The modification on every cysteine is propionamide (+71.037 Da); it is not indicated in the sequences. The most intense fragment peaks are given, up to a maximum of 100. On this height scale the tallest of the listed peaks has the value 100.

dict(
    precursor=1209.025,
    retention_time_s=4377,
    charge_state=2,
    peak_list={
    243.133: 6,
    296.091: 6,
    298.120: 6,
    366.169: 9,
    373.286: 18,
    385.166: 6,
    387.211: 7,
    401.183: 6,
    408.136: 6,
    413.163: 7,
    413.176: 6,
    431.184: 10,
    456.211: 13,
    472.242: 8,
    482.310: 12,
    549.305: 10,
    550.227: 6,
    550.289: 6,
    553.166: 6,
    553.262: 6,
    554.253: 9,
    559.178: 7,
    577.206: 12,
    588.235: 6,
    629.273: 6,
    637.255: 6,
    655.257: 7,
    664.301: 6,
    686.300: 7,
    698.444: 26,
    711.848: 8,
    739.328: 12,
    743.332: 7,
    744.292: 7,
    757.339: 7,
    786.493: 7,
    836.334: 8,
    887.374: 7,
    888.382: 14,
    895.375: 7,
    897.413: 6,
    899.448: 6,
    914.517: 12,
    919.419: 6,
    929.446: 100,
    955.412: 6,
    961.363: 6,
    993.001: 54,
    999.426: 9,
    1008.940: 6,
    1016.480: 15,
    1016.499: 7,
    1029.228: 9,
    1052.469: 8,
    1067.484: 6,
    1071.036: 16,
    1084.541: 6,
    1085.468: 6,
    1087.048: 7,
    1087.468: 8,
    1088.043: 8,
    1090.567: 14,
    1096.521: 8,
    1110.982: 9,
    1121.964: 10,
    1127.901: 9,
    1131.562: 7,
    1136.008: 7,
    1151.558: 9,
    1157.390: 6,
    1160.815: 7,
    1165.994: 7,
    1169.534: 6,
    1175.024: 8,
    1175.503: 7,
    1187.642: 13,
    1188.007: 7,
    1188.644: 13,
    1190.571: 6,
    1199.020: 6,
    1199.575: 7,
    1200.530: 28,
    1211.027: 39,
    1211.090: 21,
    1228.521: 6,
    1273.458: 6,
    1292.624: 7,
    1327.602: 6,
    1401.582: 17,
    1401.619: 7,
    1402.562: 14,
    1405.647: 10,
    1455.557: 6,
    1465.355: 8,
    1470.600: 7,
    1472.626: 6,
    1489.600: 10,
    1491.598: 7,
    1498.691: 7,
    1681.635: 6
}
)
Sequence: QADSCPYGTMYLSPPADTSWR (0.90)
Bond coverage: 4 of 20 | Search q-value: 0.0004 | Observed mass: 2416.035 Da
Labelled peaks: y5 at 664.301, y8 at 929.446, y9 at 1016.480, y11 at 1292.624, b12 at 1401.582, y12-H2O at 1405.647, b5-NH3 at 559.178, b6-H2O at 655.257, b13-H2O at 1470.600
Looks chimeric with: EDSVPTGAEENVVCESPVEIIK, 2+, precursor 1208.08. Ions: b6 at 629.273, b7 at 686.300, y6 at 698.444, b8 at 757.339, y8 at 914.517, b13 at 1327.602

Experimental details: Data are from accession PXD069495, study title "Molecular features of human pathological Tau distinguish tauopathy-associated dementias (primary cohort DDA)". Sample: Homo sapiens. Proteolytic enzyme: trypsin. Acquisition was done on timsTOF Pro.